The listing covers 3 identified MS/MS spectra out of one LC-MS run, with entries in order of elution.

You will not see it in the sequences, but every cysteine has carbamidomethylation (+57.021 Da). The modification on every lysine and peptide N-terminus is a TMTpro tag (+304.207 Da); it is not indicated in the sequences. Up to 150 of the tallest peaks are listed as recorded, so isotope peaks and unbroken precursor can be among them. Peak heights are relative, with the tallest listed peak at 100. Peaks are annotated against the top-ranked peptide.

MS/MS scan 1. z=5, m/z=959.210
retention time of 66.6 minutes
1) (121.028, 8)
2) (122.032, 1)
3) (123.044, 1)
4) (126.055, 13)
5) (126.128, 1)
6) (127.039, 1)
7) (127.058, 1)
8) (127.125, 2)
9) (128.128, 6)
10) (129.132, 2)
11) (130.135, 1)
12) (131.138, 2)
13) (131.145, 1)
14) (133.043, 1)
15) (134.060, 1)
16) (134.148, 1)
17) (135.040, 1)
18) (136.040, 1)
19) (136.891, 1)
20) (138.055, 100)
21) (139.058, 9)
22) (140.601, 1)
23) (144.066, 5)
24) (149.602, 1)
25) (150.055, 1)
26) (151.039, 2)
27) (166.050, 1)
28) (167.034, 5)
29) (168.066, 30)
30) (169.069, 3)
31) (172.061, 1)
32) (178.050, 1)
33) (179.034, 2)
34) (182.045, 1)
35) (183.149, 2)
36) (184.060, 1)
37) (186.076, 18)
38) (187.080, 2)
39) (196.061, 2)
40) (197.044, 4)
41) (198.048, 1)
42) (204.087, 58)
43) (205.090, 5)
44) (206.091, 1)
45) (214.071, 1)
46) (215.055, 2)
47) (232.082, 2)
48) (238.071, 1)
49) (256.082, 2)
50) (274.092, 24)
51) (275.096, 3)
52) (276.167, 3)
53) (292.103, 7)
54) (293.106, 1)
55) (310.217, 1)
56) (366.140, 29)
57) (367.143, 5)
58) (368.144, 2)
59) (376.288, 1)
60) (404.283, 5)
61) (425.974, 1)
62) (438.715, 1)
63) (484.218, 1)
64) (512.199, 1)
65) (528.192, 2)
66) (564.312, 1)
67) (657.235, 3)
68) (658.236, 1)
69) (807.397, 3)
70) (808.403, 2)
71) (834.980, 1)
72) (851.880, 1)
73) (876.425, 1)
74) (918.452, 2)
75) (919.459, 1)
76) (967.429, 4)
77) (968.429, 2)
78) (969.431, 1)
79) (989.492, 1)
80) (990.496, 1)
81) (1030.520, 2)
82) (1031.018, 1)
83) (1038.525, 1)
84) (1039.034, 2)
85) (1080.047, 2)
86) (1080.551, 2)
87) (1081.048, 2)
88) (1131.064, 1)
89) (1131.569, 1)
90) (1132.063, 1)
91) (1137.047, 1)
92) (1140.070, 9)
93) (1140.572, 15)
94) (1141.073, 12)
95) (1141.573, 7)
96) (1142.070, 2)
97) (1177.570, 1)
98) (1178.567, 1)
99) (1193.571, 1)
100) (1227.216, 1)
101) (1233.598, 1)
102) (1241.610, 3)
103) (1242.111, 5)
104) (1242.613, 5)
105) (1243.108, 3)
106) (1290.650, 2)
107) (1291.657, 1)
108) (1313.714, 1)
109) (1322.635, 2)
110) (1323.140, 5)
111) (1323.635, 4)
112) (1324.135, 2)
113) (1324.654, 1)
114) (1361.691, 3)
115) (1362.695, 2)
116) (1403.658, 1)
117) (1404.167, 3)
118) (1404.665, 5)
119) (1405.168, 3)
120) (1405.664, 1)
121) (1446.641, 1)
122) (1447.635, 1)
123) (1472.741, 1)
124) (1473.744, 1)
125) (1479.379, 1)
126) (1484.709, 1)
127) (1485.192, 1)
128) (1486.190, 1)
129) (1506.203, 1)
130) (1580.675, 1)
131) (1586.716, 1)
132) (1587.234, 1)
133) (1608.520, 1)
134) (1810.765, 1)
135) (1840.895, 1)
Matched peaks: 138.06 (HexNAc fragment), 204.09 (HexNAc), 168.07 (HexNAc-2H2O), 366.14 (HexHexNAc), 274.09 (NeuAc-H2O), 186.08 (HexNAc-H2O), 1140.57 (Y1²⁺+i), 1141.07 (Y1²⁺+2i), 1140.07 (Y1²⁺), 139.06 (HexNAc fragment+i), 1141.57 (Y1²⁺+3i), 292.10 (NeuAc), 128.13 (reporter ion), 144.07 (HexNAc fragment), 404.28 (b1), 205.09 (HexNAc+i), 1242.11 (Y2²⁺+i), 1242.61 (Y2²⁺+2i), 367.14 (HexHexNAc+i), 1323.14 (Y3²⁺+i), 1323.64 (Y3²⁺+2i), 967.43 (b5), 275.10 (NeuAc-H2O+i), 1241.61 (Y2²⁺), 807.40 (b4), 1243.11 (Y2²⁺+3i), 276.17 (y2), 1361.69 (b9), 657.24 (HexHexNAcNeuAc), 169.07 (HexNAc-2H2O+i), 1324.14 (Y3²⁺+3i), 1322.64 (Y3²⁺), 1362.70 (b9+i), 1290.65 (b8), 968.43 (b5+i), 808.40 (b4+i), 131.14 (reporter ion), 368.14 (HexHexNAc+2i), 187.08 (HexNAc-H2O+i), 127.13 (reporter ion), 129.13 (reporter ion), 528.19 (Hex2HexNAc), 1177.57 (b7), 1291.66 (b8+i), 126.13 (reporter ion), 133.04 (Imm-C(cam)), 293.11 (NeuAc+i), 130.14 (reporter ion), 206.09 (HexNAc+2i), 969.43 (b5+2i), 1178.57 (b7+i), 658.24 (HexHexNAcNeuAc+i), 131.15 (reporter ion), 134.15 (reporter ion)
Sequence: VCQDCPLLAPLNDTR carrying about 2716 Da of N-glycan of unsettled composition
Posterior probability: 90%

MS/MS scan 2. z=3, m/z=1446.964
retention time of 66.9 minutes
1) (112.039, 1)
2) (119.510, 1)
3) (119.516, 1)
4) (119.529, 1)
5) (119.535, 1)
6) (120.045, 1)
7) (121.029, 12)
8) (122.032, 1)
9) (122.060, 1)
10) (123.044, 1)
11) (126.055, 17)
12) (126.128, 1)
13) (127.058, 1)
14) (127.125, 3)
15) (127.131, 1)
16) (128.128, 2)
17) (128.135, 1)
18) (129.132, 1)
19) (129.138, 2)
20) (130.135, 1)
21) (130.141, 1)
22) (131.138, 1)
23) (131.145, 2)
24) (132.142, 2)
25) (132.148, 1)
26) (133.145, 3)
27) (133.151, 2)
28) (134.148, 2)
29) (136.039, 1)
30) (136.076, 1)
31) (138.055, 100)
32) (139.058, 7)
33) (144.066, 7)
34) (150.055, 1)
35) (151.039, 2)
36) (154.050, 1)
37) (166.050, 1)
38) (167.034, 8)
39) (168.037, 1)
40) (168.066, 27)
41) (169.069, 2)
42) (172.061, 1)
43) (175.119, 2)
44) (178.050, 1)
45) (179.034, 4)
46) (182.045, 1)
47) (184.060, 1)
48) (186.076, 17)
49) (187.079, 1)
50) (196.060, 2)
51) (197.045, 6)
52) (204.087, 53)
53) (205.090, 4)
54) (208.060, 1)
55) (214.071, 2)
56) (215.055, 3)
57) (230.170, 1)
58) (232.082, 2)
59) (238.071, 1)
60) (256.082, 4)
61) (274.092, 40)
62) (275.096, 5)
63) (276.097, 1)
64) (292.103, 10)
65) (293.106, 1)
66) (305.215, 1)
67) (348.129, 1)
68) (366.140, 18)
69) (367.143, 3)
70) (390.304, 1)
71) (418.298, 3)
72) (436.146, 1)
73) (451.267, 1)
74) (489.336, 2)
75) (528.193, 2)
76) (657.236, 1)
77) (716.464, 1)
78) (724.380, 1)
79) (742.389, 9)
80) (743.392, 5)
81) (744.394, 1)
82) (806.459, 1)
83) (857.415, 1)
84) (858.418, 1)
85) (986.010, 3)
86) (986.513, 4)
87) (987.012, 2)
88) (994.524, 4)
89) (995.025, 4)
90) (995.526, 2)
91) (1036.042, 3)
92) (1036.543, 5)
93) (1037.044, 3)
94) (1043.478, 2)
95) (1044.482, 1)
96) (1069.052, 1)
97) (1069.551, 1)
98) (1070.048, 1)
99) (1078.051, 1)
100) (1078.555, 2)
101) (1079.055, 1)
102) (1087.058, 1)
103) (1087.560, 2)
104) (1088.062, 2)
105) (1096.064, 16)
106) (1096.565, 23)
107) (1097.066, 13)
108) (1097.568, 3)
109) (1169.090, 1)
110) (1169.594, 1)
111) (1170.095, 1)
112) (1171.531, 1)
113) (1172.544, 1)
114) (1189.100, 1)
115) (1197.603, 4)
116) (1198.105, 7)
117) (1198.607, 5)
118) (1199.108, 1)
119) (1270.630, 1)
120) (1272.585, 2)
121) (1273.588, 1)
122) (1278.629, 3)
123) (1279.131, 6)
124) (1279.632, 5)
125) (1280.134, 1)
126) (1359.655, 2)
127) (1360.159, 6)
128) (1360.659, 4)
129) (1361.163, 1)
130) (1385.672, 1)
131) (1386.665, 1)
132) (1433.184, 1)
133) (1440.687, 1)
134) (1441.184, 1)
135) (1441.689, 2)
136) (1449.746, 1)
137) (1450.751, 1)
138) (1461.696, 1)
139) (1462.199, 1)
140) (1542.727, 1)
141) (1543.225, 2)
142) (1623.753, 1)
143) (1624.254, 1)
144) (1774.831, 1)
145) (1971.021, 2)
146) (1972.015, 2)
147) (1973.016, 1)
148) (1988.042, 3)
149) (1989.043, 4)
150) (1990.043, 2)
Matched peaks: 138.06 (HexNAc fragment), 204.09 (HexNAc), 168.07 (HexNAc-2H2O), 1096.57 (Y1²⁺+i), 366.14 (HexHexNAc), 186.08 (HexNAc-H2O), 1096.06 (Y1²⁺), 1097.07 (Y1²⁺+2i), 742.39 (y5), 1198.11 (Y2²⁺+i), 139.06 (HexNAc fragment+i), 144.07 (HexNAc fragment), 1279.13 (Y3²⁺+i), 1360.16 (Y4²⁺+i), 1198.61 (Y2²⁺+2i), 743.39 (y5+i), 1279.63 (Y3²⁺+2i), 995.03 (Y0²⁺+i), 205.09 (HexNAc+i), 1197.60 (Y2²⁺), 1360.66 (Y4²⁺+2i), 1989.04 (Y0+i), 994.52 (Y0²⁺), 1988.04 (Y0), 1278.63 (Y3²⁺), 127.13 (reporter ion), 367.14 (HexHexNAc+i), 418.30 (b1), 1097.57 (Y1²⁺+3i), 133.15 (reporter ion), 1359.66 (Y4²⁺), 134.15 (reporter ion), 1990.04 (Y0+2i), 133.15 (reporter ion), 169.07 (HexNAc-2H2O+i), 132.14 (reporter ion), 995.53 (Y0²⁺+2i), 128.13 (reporter ion), 131.15 (reporter ion), 175.12 (y1), 489.34 (b2), 1272.59 (y10), 528.19 (Hex2HexNAc), 1043.48 (y8), 129.14 (reporter ion), 857.42 (y6), 126.13 (reporter ion), 187.08 (HexNAc-H2O+i), 1280.13 (Y3²⁺+3i), 127.13 (reporter ion), 130.14 (reporter ion), 128.14 (reporter ion), 1273.59 (y10+i), 1199.11 (Y2²⁺+3i), 1361.16 (Y4²⁺+3i), 129.13 (reporter ion), 130.14 (reporter ion), 131.14 (reporter ion), 1044.48 (y8+i), 132.15 (reporter ion), 305.22 (whole tag), 744.39 (y5+2i), 858.42 (y6+i)
Sequence: LANLTQGEDQYYLR, glycosylated (about 2351 Da of glycan, composition uncertain)
Posterior probability: 90%

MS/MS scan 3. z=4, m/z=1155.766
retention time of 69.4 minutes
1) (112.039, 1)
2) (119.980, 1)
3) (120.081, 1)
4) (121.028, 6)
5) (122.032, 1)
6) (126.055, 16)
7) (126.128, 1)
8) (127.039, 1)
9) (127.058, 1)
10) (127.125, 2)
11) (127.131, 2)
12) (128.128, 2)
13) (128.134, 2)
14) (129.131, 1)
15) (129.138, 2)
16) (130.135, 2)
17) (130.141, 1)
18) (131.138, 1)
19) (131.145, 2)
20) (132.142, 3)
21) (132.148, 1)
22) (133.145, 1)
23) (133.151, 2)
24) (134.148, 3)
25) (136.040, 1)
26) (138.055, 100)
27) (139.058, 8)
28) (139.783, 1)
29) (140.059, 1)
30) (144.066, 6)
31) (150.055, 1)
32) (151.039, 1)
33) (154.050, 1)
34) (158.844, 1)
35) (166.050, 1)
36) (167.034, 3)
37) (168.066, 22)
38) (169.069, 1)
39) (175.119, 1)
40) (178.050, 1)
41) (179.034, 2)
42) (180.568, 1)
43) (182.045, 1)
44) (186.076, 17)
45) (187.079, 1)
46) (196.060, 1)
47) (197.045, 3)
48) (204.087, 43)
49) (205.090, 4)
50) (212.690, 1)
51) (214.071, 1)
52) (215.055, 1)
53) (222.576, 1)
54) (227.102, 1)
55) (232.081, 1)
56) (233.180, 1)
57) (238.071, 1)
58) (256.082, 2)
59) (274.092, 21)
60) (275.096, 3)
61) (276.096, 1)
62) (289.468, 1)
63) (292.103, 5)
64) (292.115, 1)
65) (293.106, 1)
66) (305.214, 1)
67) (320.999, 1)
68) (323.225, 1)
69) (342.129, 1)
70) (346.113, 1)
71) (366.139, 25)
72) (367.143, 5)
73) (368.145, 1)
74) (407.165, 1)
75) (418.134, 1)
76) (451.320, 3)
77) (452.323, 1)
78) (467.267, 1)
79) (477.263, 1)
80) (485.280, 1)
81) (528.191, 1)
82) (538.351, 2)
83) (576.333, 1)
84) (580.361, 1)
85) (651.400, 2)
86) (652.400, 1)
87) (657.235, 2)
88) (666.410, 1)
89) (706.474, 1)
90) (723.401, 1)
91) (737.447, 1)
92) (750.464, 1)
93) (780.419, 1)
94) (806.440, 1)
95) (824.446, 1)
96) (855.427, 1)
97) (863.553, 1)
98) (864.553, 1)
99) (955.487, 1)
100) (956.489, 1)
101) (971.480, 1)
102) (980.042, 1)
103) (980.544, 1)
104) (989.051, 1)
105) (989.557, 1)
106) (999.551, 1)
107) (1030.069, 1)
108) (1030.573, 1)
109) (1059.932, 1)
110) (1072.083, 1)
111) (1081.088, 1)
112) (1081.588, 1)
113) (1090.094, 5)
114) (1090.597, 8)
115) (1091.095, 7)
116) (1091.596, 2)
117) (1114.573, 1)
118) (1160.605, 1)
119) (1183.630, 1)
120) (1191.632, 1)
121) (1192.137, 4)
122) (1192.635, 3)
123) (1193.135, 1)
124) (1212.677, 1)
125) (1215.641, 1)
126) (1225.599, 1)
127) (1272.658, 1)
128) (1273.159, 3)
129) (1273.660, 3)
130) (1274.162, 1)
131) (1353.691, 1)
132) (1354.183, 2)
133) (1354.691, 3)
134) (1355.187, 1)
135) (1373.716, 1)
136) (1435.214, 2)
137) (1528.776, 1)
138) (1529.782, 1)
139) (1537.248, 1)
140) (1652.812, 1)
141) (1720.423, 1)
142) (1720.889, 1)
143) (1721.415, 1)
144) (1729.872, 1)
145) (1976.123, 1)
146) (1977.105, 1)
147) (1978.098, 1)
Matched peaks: 138.06 (HexNAc fragment), 204.09 (HexNAc), 366.14 (HexHexNAc), 168.07 (HexNAc-2H2O), 274.09 (NeuAc-H2O), 186.08 (HexNAc-H2O), 139.06 (HexNAc fragment+i), 1090.60 (Y1²⁺+i), 1091.10 (Y1²⁺+2i), 144.07 (HexNAc fragment), 292.10 (NeuAc), 367.14 (HexHexNAc+i), 1090.09 (Y1²⁺), 205.09 (HexNAc+i), 1192.14 (Y2²⁺+i), 1192.64 (Y2²⁺+2i), 1273.66 (Y3²⁺+2i), 1354.69 (Y4²⁺+2i), 451.32 (y1), 132.14 (reporter ion), 275.10 (NeuAc-H2O+i), 134.15 (reporter ion), 1273.16 (Y3²⁺+i), 128.13 (reporter ion), 1091.60 (Y1²⁺+3i), 128.13 (reporter ion), 1354.18 (Y4²⁺+i), 133.15 (reporter ion), 130.14 (reporter ion), 651.40 (y3), 131.15 (reporter ion), 129.14 (reporter ion), 127.13 (reporter ion), 127.13 (reporter ion), 657.24 (HexHexNAcNeuAc), 126.13 (reporter ion), 132.15 (reporter ion), 187.08 (HexNAc-H2O+i), 1191.63 (Y2²⁺), 1353.69 (Y4²⁺), 1272.66 (Y3²⁺), 1355.19 (Y4²⁺+3i), 863.55 (y5), 130.14 (reporter ion), 1274.16 (Y3²⁺+3i), 129.13 (reporter ion), 169.07 (HexNAc-2H2O+i), 133.15 (reporter ion), 368.15 (HexHexNAc+2i), 131.14 (reporter ion), 652.40 (y3+i), 864.55 (y5+i), 452.32 (y1+i), 1193.14 (Y2²⁺+3i), 293.11 (NeuAc+i), 276.10 (NeuAc-H2O+2i), 305.21 (whole tag)
Sequence: N(+2643.94)MTLFSDLVAEK
Posterior probability: 90%
Share of listed intensity explained: 80% | Protein: Collagen alpha-2(VI) chain (COL6A2, P12110) | Protein's organism: Homo sapiens

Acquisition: Taxonomy: Homo sapiens. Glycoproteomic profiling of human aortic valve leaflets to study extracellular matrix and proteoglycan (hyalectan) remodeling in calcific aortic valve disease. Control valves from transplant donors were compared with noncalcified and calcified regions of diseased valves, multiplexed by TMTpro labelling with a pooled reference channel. The sample: material: aortic valve leaflet; extract: guanidine HCl extract, glycopeptide enriched (HILIC-Z); multiplexed groups: control valve, noncalcified and calcified regions of diseased valve, pooled reference. Enzyme: trypsin. MS2 spectra: HCD, acquired on Orbitrap Ascend.